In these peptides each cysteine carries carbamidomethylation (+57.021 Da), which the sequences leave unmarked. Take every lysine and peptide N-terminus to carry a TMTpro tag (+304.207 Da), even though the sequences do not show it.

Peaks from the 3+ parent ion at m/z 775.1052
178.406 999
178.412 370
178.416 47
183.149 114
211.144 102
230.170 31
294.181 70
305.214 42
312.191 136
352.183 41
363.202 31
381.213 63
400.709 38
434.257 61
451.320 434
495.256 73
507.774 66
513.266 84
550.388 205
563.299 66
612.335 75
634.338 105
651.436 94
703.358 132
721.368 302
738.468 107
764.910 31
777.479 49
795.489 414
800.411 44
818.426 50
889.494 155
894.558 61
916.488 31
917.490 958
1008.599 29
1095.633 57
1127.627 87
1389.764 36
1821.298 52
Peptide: EEASPVPLTSNVGSTVK
Confidence in the match: 0.99
PTMs: only the fixed ones
Formula: C89[13C]14H173N21[15N]4O34
Theoretical neutral mass: 2322.2928 Da
Intensity explained: 69%
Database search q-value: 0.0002
From protein: Synergin gamma (SYNRG, Q9UMZ2)
Protein positions: 717-733
Order not shown by the fragments: P7-L8
Fragment matches:
917.490 → b6
451.320 → y1
795.489 → y5
721.368 → b4
550.388 → y2
889.494 → a6
312.191 → internal-PLT
703.358 → b4-H2O
183.149 → internal-PL-CO
738.468 → y4
634.338 → b3
211.144 → internal-PL
651.436 → y3
1127.627 → b8
513.266 → internal-PLTSN
612.335 → internal-PLTSNV
294.181 → internal-PVP
563.299 → b2
381.213 → internal-SPVP
894.558 → y6
434.257 → b1
1095.633 → y8
818.426 → b5
777.479 → y5-H2O
800.411 → b5-H2O
305.214 → intact tag
1008.599 → y7

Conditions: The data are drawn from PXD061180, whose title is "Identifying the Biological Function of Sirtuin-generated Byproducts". Source organism: Homo sapiens. Digestion protease: trypsin. Instrument: Orbitrap Fusion Lumos, HCD.